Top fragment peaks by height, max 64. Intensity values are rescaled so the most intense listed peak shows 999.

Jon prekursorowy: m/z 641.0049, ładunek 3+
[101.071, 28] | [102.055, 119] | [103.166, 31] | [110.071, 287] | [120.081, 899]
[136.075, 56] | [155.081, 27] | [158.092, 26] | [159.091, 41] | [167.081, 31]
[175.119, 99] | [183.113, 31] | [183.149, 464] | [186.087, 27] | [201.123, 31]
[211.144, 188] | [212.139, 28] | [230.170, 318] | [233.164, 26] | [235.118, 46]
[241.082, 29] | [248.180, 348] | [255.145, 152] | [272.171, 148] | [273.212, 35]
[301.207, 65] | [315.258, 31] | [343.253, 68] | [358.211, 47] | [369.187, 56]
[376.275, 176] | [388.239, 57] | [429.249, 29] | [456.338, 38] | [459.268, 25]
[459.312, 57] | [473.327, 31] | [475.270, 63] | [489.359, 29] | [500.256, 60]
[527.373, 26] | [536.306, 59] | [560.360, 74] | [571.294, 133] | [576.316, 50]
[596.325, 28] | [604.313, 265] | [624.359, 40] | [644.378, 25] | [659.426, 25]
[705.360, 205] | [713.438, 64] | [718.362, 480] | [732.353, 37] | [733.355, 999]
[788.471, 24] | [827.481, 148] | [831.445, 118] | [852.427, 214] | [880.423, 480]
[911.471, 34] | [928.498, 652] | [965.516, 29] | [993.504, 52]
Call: [+229.1629]-ASSEEFIPIFANNPR - very high, 99%
PTMs: a TMT 6/10/11-plex tag on the N-terminus | Molecular formula: C84[13C]4H134N21[15N]O26 | Calculated mass: 1919.9944 Da | Precursor error: -0.8 ppm | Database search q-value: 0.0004 | From protein: Vacuolar protein sorting-associated protein 11 homolog (Vps11, Q91W86) | Position in protein: 588-602
Assignments:
[101.071, 28] (none) | [102.055, 119] (E immonium) | [103.166, 31] (none) | [110.071, 287] (none) | [120.081, 899] (F immonium)
[136.075, 56] (none) | [155.081, 27] (none) | [158.092, 26] (y(1)-NH3) | [159.091, 41] (none) | [167.081, 31] (none)
[175.119, 99] (y(1)) | [183.113, 31] (none) | [183.149, 464] (IP-CO internal) | [186.087, 27] (AN internal) | [201.123, 31] (none)
[211.144, 188] (IP internal) | [212.139, 28] (none) | [230.170, 318] (cleaved tag) | [233.164, 26] (none) | [235.118, 46] (none)
[241.082, 29] (none) | [248.180, 348] (none) | [255.145, 152] (y(2)-NH3) | [272.171, 148] (y(2)) | [273.212, 35] (a(1))
[301.207, 65] (b(1)) | [315.258, 31] (none) | [343.253, 68] (none) | [358.211, 47] (FIP internal) | [369.187, 56] (y(3)-NH3)
[376.275, 176] (none) | [388.239, 57] (b(2)) | [429.249, 29] (PIFA internal) | [456.338, 38] (none) | [459.268, 25] (none)
[459.312, 57] (none) | [473.327, 31] (none) | [475.270, 63] (b(3)) | [489.359, 29] (none) | [500.256, 60] (y(4))
[527.373, 26] (none) | [536.306, 59] (none) | [560.360, 74] (none) | [571.294, 133] (y(5)) | [576.316, 50] (a(4))
[596.325, 28] (none) | [604.313, 265] (b(4)) | [624.359, 40] (none) | [644.378, 25] (none) | [659.426, 25] (none)
[705.360, 205] (a(5)) | [713.438, 64] (none) | [718.362, 480] (y(6)) | [732.353, 37] (none) | [733.355, 999] (b(5))
[788.471, 24] (none) | [827.481, 148] (none) | [831.445, 118] (y(7)) | [852.427, 214] (a(6)) | [880.423, 480] (b(6))
[911.471, 34] (y(8)-NH3) | [928.498, 652] (y(8)) | [965.516, 29] (a(7)) | [993.504, 52] (b(7))

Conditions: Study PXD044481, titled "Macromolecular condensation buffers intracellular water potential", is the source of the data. Species of origin: Mus musculus. The sample: material: primary lung fibroblasts; tmt channels: control, hypoosmotic, hyperosmotic, low temperature, high temperature (duplicates) mixed in one run. Proteolytic enzyme: trypsin. Fragmentation by HCD; spectra measured on Q Exactive.